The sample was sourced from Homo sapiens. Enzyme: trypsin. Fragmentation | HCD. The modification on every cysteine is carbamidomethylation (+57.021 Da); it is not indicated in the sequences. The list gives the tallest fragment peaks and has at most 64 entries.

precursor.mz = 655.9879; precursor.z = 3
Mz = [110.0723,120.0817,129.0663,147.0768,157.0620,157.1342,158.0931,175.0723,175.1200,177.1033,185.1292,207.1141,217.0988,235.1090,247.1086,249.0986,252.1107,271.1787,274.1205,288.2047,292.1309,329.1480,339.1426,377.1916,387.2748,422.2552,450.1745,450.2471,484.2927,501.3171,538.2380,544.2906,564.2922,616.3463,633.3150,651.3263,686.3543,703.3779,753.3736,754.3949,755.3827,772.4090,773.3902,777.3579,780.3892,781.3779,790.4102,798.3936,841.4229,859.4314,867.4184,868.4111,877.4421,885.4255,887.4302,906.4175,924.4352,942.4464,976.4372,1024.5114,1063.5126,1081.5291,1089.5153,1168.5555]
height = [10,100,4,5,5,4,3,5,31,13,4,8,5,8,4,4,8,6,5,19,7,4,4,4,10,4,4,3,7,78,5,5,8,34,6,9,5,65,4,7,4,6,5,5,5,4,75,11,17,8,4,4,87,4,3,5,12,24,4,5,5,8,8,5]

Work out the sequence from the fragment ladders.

The precursor ion at m/z 655.9879 carries charge 3+, so its neutral mass is 1964.942 Da.

y ladder as read from the C-terminus, with water plus a proton (19.018) as the base:
y1 175.1200: +156.1022 = R
y2 288.2047: +113.0847 = L/I
y3 387.2748: +99.0701 = V
y4 501.3171: +114.0423 = N
y5 616.3463: +115.0292 = D
y6 703.3779: +87.0316 = S
y7 790.4102: +87.0323 = S
y8 877.4421: +87.0319 = S
y9 1024.5114: +147.0693 = F
y10 1081.5291: +57.0177 = G
y11 1168.5555: +87.0264 = S
From the last y ion up to MH+: 797.39 = an unassigned stretch

With a proton (1.007) as the starting point, the b ladder from the N-terminus reads:
b2 185.1292: +184.1219 = a gap, perhaps A + L/I
b4 450.2471: +265.1179 = a gap, perhaps H + Q
b5 564.2922: +114.0451 = N
b6 651.3263: +87.0341 = S
b7 798.3936: +147.0673 = F
b8 885.4255: +87.0319 = S
b9 942.4464: +57.0209 = G
b10 1089.5153: +147.0689 = F

Result: <184.1219><265.1179>NSFSGFSSSDNVLR, incomplete where a mass is shown. Read L as L or I.

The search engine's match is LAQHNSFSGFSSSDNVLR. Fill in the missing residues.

LA weighs 184.121, for the gap of 184.1219.
QH weighs 265.117, for the gap of 265.1179.
Total: 1964.934 Da calculated, 1964.942 Da from the precursor.

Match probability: 99%
Matched peaks:
  110.0723 immonium H
  120.0817 immonium F
  147.0768 int SS-CO
  157.0620 int SS-H2O
  157.1342 a2
  158.0931 y1-NH3
  175.0723 int SS
  175.1200 y1
  185.1292 b2
  207.1141 int SF-CO
  217.0988 int SF-H2O
  235.1090 int SF
  252.1107 int HN
  271.1787 y2-NH3
  274.1205 int FSG-H2O
  288.2047 y2
  292.1309 int FSG
  329.1480 int DNV
  339.1426 int HNS
  387.2748 y3
  422.2552 a4
  450.2471 b4
  484.2927 y4-NH3
  501.3171 y4
  564.2922 b5
  616.3463 y5
  633.3150 b6-H2O
  651.3263 b6
  686.3543 y6-NH3
  703.3779 y6
  773.3902 y7-NH3
  780.3892 b7-H2O
  790.4102 y7
  798.3936 b7
  859.4314 y8-H2O
  867.4184 b8-H2O
  877.4421 y8
  885.4255 b8
  924.4352 b9-H2O
  942.4464 b9
  1024.5114 y9
  1063.5126 y10-H2O
  1081.5291 y10
  1089.5153 b10
  1168.5555 y11